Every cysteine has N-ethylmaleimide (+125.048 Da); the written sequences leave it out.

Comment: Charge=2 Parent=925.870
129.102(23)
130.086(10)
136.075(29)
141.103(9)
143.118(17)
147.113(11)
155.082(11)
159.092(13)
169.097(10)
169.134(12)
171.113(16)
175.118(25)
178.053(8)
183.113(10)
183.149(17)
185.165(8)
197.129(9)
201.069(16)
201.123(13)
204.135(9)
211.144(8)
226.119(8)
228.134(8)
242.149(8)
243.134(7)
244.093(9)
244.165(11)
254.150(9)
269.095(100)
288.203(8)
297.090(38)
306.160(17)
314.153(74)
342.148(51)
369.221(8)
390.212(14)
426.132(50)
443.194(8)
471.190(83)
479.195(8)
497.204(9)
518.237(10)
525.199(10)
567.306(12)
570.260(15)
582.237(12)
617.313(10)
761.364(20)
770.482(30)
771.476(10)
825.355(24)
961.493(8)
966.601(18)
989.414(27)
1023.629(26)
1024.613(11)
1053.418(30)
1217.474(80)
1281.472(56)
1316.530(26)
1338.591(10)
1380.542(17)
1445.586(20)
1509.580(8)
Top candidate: CIEVCCGSVM(ox)EMR (prob. 95%)
PTMs: oxidation on M10; Molecular formula: C74H119N19O26S5; Monoisotopic mass: 1849.7177 Da; Bonds covered: 8 of 12; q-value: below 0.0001; Residues the ladder does not order: C1-I2, G7-V9, M10-E11
Fragment ions:
mz,ion
175.118,y1
306.160,y2
582.237,y4
825.355,y7
1053.418,y8
1281.472,y9
1380.542,y10
1509.580,y11
342.148,b2
471.190,b3
570.260,b4
518.237,y4-CH4SO
761.364,y7-CH4SO
989.414,y8-CH4SO
1217.474,y9-CH4SO
1445.586,y11-CH4SO
201.069,a1
314.153,a2
443.194,a3

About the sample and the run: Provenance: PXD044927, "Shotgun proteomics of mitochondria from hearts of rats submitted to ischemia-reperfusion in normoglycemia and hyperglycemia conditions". Taxonomy: Rattus norvegicus. Sample conditions: material: cardiac mitochondria; treatment: ex vivo ischemia-reperfusion; medium: hyperglycemic Krebs-Henseleit buffer. Enzyme: trypsin. Spectrometer: Q Exactive HF.